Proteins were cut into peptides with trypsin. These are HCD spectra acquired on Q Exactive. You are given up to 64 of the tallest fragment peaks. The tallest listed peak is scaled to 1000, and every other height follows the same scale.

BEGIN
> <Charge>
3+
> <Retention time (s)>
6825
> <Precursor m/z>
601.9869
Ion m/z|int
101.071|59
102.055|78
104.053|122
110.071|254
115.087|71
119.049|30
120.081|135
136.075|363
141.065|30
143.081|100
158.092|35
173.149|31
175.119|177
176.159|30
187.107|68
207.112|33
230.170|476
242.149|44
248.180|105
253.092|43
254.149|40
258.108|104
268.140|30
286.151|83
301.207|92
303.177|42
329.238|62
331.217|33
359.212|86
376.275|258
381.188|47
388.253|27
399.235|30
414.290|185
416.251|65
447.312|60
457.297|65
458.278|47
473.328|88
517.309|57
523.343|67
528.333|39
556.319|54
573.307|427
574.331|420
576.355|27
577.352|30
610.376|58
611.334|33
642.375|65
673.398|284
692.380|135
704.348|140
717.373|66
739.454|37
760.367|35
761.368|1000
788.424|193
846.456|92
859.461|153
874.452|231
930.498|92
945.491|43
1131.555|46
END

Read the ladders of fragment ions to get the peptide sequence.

Precursor: m/z 601.9869; charge: 3+; neutral mass: 1802.939 Da.

We read the y series from the C-terminus, starting from water plus a proton (19.018):
y1 175.119: +156.101 = R
y2 303.177: +128.058 = Q
y4 517.309: +214.132 = a mass that would fit L/I + T
y5 574.331: +57.022 = G
y6 673.398: +99.067 = V
y7 788.424: +115.026 = D
y8 859.461: +71.037 = A
y9 930.498: +71.037 = A
Beyond the last y ion, up to the whole peptide (MH+): 873.45 = an open gap

The b ladder begins at 1.007 (a proton) and is read from the N-terminus:
b1 359.212: +358.205 = E with the terminal +229.16
b2 458.278: +99.066 = V
b3 573.307: +115.029 = D
b4 704.348: +131.041 = M
b5 761.368: +57.020 = G
b6 874.452: +113.084 = L/I
b7 945.491: +71.039 = A
b(n) 1131.555: +186.064 = a mass that would fit W, or A + D, or E + G

The steps fix [+229.1629]-EVDMGLAADVG[gap 214.132]QR, where a mass stands for residues that they leave open. L = Leu or Ile.

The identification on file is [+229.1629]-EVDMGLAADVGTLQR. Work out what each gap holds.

The gap of 214.132 is TL, calculated 214.132.
Total: 1802.940 Da calculated, 1802.939 Da from the precursor.

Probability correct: 0.99
Interpreted peaks:
761.37  b5
230.17  tag ion
573.31  b3
574.33  y5
673.40  y6
874.45  b6
788.42  y7
175.12  y1
859.46  y8
704.35  b4
104.05  imm M
258.11  int. AAD
143.08  int. AA
930.50  y9
846.46  a6
359.21  b1
286.15  y2-NH3
102.06  imm E
115.09  int. AA-CO
101.07  imm Q
517.31  y4
556.32  y5-H2O
458.28  b2
1131.56  b9
242.15  int. LQ
945.49  b7
303.18  y2
158.09  y1-NH3
331.22  a1
399.24  y3-NH3